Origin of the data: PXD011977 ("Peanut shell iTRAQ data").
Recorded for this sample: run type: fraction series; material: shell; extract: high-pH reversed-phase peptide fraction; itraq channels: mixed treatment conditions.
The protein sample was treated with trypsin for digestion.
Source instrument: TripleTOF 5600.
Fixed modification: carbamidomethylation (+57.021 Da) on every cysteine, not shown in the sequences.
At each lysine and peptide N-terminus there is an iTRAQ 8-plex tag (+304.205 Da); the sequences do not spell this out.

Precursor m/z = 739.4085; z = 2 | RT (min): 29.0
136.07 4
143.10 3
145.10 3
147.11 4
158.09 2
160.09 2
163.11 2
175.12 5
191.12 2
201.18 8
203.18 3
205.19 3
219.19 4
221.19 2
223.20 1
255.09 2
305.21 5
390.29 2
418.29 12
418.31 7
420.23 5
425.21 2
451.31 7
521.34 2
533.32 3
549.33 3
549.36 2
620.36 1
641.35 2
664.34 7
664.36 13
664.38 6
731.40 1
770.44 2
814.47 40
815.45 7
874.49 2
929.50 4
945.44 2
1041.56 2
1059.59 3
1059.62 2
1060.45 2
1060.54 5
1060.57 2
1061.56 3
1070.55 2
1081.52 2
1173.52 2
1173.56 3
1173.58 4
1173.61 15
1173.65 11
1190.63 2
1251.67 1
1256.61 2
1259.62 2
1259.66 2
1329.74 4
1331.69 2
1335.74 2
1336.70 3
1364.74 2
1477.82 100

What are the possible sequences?
  LMDPITTNLR: 99%

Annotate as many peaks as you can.
158.09: y1-NH3
175.12: y1
305.21: cleaved tag
390.29: a1
418.29: b1
521.34: a2
549.33: b2
664.36: b3
814.47: y7
874.49: b5
929.50: y8
1060.54: y9
1173.61: b8-NH3
1190.63: b8
1477.82: p

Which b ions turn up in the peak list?
b1, b2, b3, b5 and b8.

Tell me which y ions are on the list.
y1, y7, y8 and y9.

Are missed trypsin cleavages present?
There are none.

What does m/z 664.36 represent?
What appears at m/z 664.36 is b3, namely the first 3 residues (LMD), charge 1+.